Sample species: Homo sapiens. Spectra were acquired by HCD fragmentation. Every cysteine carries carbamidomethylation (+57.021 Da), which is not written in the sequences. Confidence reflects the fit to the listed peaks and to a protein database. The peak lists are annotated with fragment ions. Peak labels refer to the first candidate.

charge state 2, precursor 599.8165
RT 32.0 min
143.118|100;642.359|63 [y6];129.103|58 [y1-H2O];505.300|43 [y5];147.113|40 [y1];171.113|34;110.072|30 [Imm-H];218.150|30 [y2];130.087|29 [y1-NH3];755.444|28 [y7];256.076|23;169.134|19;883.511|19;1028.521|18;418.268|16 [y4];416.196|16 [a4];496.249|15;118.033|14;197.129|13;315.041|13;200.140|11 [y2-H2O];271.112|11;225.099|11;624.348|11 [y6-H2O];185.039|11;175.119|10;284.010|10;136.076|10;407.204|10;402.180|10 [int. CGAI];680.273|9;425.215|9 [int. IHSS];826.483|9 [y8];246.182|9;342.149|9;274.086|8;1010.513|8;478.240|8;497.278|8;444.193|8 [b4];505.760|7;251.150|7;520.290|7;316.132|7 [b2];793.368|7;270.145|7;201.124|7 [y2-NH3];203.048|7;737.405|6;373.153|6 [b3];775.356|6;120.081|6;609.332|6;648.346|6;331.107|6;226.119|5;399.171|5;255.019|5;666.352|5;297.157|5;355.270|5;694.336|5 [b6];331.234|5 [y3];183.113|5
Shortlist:
1. (ac)-LCGAIHSSIAK [near certain]
PTMs: acetylation on the N-terminus; Elemental formula: C51H87N15O16S; Precursor error: +0.7 ppm; Share of listed intensity explained: 46%; Bond coverage: 9 of 10; Protein: ATP synthase F(1) complex subunit gamma, mitochondrial (ATP5F1C, P36542); Taxon: Homo sapiens; Measured neutral mass: 1197.618 Da